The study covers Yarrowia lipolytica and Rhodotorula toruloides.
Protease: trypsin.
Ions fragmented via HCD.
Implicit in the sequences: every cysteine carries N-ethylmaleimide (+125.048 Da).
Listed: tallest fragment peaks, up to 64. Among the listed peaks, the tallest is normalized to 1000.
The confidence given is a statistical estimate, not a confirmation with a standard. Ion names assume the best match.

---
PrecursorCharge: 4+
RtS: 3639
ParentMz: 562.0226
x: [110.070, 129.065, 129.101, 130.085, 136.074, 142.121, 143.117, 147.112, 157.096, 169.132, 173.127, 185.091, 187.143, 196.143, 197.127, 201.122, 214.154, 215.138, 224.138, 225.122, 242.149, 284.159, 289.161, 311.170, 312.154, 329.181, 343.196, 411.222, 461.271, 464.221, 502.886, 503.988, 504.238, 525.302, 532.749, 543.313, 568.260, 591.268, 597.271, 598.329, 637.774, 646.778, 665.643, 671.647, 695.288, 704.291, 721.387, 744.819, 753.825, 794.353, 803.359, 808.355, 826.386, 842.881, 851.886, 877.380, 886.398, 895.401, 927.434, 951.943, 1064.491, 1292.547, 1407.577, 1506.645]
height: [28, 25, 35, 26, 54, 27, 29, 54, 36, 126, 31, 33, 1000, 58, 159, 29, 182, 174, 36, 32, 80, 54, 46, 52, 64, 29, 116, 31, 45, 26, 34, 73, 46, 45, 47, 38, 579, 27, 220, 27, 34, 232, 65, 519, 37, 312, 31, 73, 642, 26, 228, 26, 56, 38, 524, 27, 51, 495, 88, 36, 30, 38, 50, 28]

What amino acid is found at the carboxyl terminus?
K, that is, lysine.

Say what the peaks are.
187.14: a2; 753.83: y12(2+); 568.26: y14(3+); 851.89: y14(2+); 895.40: y15(2+); 704.29: y11(2+); 646.78: y10(2+); 803.36: y13(2+); 597.27: y15(3+); 214.15: internal-IQ-CO; 215.14: b2; 197.13: b2-H2O; 343.20: b3; 927.43: y8; 242.15: internal-IQ; 744.82: y12-H2O(2+); 826.39: y7; 147.11: y1; 284.16: internal-SPV; 311.17: internal-QIS-H2O; 886.40: y15-H2O(2+); 1407.58: y11; 532.75: y9(2+); 525.30: b5-H2O; 461.27: y5; 842.88: y14-H2O(2+); 1292.55: y10; 543.31: b5; 695.29: y11-H2O(2+); 951.94: y16(2+); 157.10: internal-SP-CO; 129.10: y1-H2O; 502.89: y12(3+); 637.77: y10-H2O(2+); 185.09: internal-SP; 173.13: internal-IS-CO; 411.22: internal-PVVD; 1064.49: y9; 329.18: internal-QIS; 201.12: internal-IS; 110.07: imm(H); 1506.65: y12; 598.33: y6; 464.22: y8(2+); 130.09: y1-NH3; 794.35: y13-H2O(2+)

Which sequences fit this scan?
TIQISPVVDCHTCHGSGLK
Confidence in the match: 0.99

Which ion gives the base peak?
That peak, m/z 187.143, is a2: the first 2 residues (TI), charge 1+, minus CO.